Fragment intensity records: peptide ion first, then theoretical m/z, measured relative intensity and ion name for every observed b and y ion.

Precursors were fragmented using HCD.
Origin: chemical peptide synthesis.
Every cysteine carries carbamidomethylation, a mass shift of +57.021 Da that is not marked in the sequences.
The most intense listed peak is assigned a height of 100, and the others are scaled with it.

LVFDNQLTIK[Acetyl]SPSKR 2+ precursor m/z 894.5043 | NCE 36
175.119 24 y1+
213.160 24 b2+
487.299 32 y4+
574.331 37 y5+
589.298 3 b5+
744.436 51 y6+
830.441 3 b7+
857.520 34 y7+
958.568 100 y8+
1071.652 52 y9+
1199.711 20 y10+
1313.754 14 y11+
1428.781 18 y12+
1575.849 12 y13+

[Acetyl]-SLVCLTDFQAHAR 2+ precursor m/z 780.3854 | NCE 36
175.119 17 y1+
243.134 56 b2+
246.156 17 y2+
342.202 80 b3+
365.193 2 y6++
383.215 20 y3+
422.707 1 y7++
454.252 25 y4+
473.230 4 y8++
502.233 13 b4+
529.773 3 y9++
582.311 20 y5+
609.788 11 y10++
615.317 3 b5+
659.322 3 y11++
715.864 1 y12++
716.365 3 b6+
729.379 67 y6+
844.406 43 y7+
945.454 98 y8+
1058.538 54 y9+
1218.568 100 y10+
1317.637 13 y11+

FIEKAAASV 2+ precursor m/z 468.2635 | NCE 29
118.086 55 y1+
205.118 62 y2+
261.160 36 b2+
276.155 3 y3+
366.208 3 b7++
390.202 3 b3+
394.729 6 y8++
418.230 2 y5+
518.297 4 b4+
546.325 14 y6+
589.334 7 b5+
660.372 14 b6+
675.367 100 y7+
731.409 23 b7+
788.451 14 y8+
818.441 17 b8+

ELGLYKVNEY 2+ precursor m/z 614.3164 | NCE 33
182.081 100 y1+
243.134 27 b2+
300.155 26 b3+
311.124 7 y2+
413.239 5 b4+
425.167 7 y3+
524.235 8 y4+
576.303 5 b5+
652.330 41 y5+
803.466 6 b7+
815.393 71 y6+
917.509 7 b8+
985.499 52 y8+
1046.552 6 b9+

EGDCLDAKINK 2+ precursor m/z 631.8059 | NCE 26
147.113 34 y1+
261.156 68 y2+
302.098 13 b3+
374.240 38 y3+
462.129 13 b4+
481.260 76 y8++
502.335 17 y4+
538.774 34 y9++
567.285 53 y10++
573.372 61 y5+
575.213 14 b5+
688.399 100 y6+
690.240 18 b6+
761.277 13 b7+
801.483 45 y7+
889.372 6 b8+
961.514 31 y8+
1002.456 28 b9+
1116.499 25 b10+

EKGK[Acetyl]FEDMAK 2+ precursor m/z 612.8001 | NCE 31
147.113 40 y1+
218.150 30 y2+
258.145 6 b2+
315.166 4 b3+
349.190 38 y3+
438.709 1 b7++
455.721 2 y7++
464.217 22 y4+
485.272 6 b4+
548.279 35 y9++
593.260 25 y5+
632.340 3 b5+
740.328 57 y6+
761.383 2 b6+
876.410 14 b7+
910.434 13 y7+
967.455 100 y8+
1007.450 5 b8+
1078.487 5 b9+
1095.550 1 y9+

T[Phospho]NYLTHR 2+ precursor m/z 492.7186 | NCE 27
175.119 26 y1+
263.658 1 y4++
296.064 2 b2+
312.178 15 y2+
345.190 17 y5++
402.212 9 y6++
413.226 68 y3+
459.128 3 b3+
526.310 100 y4+
689.373 56 y5+
803.416 29 y6+

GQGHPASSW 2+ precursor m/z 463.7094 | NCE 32
186.087 17 b2+
205.097 100 y1+
292.129 47 y2+
380.168 64 b4+
547.251 30 y5+
548.258 38 b6+
635.290 38 b7+
722.322 47 b8+
741.331 19 y7+

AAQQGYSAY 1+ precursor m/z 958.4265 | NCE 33
143.081 47 b2+
182.081 18 y1+
253.118 20 y2+
271.140 100 b3+
340.150 27 y3+
399.199 44 b4+
456.220 74 b5+
503.214 24 y4+
560.235 12 y5+
619.283 34 b6+
688.294 44 y6+
706.315 15 b7+
777.353 14 b8+

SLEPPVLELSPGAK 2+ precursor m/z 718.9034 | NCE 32
147.113 2 y1+
201.123 12 b2+
330.166 2 b3+
372.224 9 y4+
459.256 5 y5+
505.798 12 y10++
554.324 100 y11++
572.340 4 y6+
701.383 7 y7+
736.424 4 b7+
814.467 10 y8+
913.535 3 y9+
1010.588 11 y10+
1107.641 14 y11+
1236.683 1 y12+

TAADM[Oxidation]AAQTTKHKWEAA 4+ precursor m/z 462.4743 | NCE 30
161.092 31 y2+
173.092 95 b2+
244.129 14 b3+
359.156 93 b4+
371.188 12 y6++
424.223 17 y11+++
435.235 10 y7++
485.759 7 y8++
496.914 12 y13+++
506.192 69 b5+
535.256 19 y14+++
536.283 67 y9++
558.935 10 y15+++
577.229 52 b6+
600.312 98 y10++
604.309 33 y5+
635.831 100 y11++
671.349 98 y12++
741.368 33 y6+
744.867 26 y13++
802.380 33 y14++
869.463 14 y7+
970.510 12 y8+